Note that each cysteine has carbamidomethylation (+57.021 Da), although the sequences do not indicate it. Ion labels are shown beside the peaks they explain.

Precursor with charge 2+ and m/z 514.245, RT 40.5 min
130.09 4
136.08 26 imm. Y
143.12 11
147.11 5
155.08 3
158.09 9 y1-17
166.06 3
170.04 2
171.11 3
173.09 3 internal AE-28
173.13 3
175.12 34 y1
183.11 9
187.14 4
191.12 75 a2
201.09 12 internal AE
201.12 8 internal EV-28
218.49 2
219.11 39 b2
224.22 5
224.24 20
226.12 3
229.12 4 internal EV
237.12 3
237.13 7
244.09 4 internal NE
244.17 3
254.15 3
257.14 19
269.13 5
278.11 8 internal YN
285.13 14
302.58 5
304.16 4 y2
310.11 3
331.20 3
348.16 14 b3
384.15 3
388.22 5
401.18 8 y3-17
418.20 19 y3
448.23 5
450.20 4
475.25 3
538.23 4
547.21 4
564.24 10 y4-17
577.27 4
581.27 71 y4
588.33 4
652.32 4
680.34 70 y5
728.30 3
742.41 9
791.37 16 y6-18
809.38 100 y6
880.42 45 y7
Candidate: FAEVYNER (prob. 99%)
Elemental formula: C46H66N12O15
Intensity explained: 75%
Bonds covered: 7 of 7
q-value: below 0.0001
Source protein: Feruloyl esterase A (KK1_006217, A0A151U2T8)
Protein positions: 699-706

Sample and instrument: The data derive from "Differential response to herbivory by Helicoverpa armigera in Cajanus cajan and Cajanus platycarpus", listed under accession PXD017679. This one is from Cajanus cajan. Sample conditions: material: leaf. Protein digestion was performed with trypsin. Spectra from Q Exactive HF.